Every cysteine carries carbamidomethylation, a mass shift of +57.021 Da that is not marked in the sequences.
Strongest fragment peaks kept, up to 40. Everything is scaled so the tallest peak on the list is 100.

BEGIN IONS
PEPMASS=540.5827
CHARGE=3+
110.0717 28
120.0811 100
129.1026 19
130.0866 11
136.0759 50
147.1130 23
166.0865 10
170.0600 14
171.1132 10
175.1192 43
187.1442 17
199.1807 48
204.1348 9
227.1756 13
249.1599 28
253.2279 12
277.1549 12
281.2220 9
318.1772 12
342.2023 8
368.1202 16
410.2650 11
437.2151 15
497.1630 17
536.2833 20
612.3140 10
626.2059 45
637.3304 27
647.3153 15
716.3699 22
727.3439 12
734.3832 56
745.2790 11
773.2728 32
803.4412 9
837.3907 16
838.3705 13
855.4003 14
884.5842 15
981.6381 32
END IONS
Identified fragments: 175.12 y1 | 437.22 y3 | 536.28 y4 | 637.33 y5 | 734.38 y6 | 368.12 b3 | 497.16 b4 | 626.21 b5 | 773.27 b6 | 716.37 y6-H2O | 745.28 a6 | 110.07 immonium H | 120.08 immonium F
Assignment: DDHEEFLPTVFDR
Confidence: 0.99
Not ruled out: none in contention
Modified residues: none | Molecular formula: C72H102N18O25 | Calculated mass: 1618.7264 Da | Matched intensity: 49% | Backbone bonds with an ion: 9 of 12 | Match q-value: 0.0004 | Order not fixed by the main ion series: D1-H3, F11-D12

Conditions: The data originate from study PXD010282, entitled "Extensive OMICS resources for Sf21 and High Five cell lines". Species listed for the study: Spodoptera frugiperda and Trichoplusia ni. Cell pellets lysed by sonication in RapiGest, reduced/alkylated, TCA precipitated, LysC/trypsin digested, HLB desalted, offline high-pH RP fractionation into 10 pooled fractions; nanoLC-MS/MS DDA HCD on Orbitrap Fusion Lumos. The sample: strain: Sf21; material: cells; extract: tryptic peptides, high pH reversed-phase prefractionated; method: MaxQuant Andromeda peak list, HCD FTMS. Proteins were proteolysed with trypsin. Processing: isotope clusters collapsed and converted to charge 1; other peaks left as measured.